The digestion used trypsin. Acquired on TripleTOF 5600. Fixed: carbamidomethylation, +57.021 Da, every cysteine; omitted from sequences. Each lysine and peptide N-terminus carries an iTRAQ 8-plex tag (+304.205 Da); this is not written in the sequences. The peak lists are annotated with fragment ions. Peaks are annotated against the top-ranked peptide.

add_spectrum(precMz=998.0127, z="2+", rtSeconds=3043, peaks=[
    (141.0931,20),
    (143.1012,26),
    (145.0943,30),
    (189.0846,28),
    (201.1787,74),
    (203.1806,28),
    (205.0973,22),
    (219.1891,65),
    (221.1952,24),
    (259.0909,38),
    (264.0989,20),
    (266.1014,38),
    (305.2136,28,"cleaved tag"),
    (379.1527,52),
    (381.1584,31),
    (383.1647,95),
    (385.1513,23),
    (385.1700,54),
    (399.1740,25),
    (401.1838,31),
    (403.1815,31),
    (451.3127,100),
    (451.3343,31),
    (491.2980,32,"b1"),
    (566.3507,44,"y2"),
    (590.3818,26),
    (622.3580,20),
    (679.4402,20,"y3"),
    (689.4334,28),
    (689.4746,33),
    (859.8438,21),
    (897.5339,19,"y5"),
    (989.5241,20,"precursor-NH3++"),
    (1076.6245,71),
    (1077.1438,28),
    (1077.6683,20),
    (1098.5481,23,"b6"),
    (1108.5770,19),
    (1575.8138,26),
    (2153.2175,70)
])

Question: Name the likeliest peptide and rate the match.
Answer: WMNNFTFALDK
Certainty: 0.99